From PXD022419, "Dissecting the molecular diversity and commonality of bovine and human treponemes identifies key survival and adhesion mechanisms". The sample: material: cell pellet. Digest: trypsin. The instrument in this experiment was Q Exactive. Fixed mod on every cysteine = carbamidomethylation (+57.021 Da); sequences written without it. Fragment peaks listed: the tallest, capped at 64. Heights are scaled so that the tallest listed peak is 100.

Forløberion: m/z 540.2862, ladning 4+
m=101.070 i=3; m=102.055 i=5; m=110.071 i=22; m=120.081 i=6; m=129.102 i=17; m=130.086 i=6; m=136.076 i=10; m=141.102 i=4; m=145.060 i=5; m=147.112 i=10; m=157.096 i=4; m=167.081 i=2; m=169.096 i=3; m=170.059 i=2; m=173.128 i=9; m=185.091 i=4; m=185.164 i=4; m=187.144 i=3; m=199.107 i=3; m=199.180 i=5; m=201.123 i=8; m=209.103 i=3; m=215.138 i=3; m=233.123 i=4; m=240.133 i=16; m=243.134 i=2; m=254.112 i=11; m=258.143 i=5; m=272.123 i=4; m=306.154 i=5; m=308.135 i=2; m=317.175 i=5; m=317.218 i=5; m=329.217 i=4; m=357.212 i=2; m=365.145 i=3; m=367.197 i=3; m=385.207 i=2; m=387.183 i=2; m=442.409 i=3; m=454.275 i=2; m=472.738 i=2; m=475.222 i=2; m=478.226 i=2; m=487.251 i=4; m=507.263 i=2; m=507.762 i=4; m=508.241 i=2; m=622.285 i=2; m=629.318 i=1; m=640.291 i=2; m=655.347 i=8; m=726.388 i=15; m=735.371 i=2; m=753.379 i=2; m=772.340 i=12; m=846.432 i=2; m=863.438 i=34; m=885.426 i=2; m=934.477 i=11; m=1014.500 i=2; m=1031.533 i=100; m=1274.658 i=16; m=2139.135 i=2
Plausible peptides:
1. GSIEPSSLISGVPAHASNHGLK, probability 0.99
Precursor mass error: -1.0 ppm
Share of listed intensity explained: 79%
Bond coverage: 12 of 21
Neutral mass: 2157.116 Da
Fragment assignments:
m=101.070 i=3 (unknown); m=102.055 i=5 (imm(E)); m=110.071 i=22 (imm(H)); m=120.081 i=6 (unknown); m=129.102 i=17 (y1-H2O); m=130.086 i=6 (y1-NH3); m=136.076 i=10 (unknown); m=141.102 i=4 (int. PA-CO); m=145.060 i=5 (b2); m=147.112 i=10 (y1); m=157.096 i=4 (int. GV); m=167.081 i=2 (int. PS-H2O); m=169.096 i=3 (int. PA); m=170.059 i=2 (unknown); m=173.128 i=9 (int. SI-CO); m=185.091 i=4 (int. PS); m=185.164 i=4 (unknown); m=187.144 i=3 (unknown); m=199.107 i=3 (unknown); m=199.180 i=5 (unknown); m=201.123 i=8 (int. SI); m=209.103 i=3 (int. AH); m=215.138 i=3 (int. IE-CO); m=233.123 i=4 (unknown); m=240.133 i=16 (b3-H2O); m=243.134 i=2 (int. IE); m=254.112 i=11 (int. PSS-H2O); m=258.143 i=5 (b3); m=272.123 i=4 (int. PSS); m=306.154 i=5 (int. PAH); m=308.135 i=2 (unknown); m=317.175 i=5 (unknown); m=317.218 i=5 (y3); m=329.217 i=4 (unknown); m=357.212 i=2 (int. ISGV); m=365.145 i=3 (unknown); m=367.197 i=3 (unknown); m=385.207 i=2 (int. PSSL); m=387.183 i=2 (b4); m=442.409 i=3 (unknown); m=454.275 i=2 (y4); m=472.738 i=2 (unknown); m=475.222 i=2 (unknown); m=478.226 i=2 (unknown); m=487.251 i=4 (unknown); m=507.263 i=2 (y10-H2O^2); m=507.762 i=4 (y10-NH3^2); m=508.241 i=2 (unknown); m=622.285 i=2 (unknown); m=629.318 i=1 (y13-NH3^2); m=640.291 i=2 (b7-H2O); m=655.347 i=8 (y6); m=726.388 i=15 (y7); m=735.371 i=2 (unknown); m=753.379 i=2 (b8-H2O); m=772.340 i=12 (unknown); m=846.432 i=2 (y8-NH3); m=863.438 i=34 (y8); m=885.426 i=2 (unknown); m=934.477 i=11 (y9); m=1014.500 i=2 (y10-NH3); m=1031.533 i=100 (y10); m=1274.658 i=16 (y13); m=2139.135 i=2 (unknown)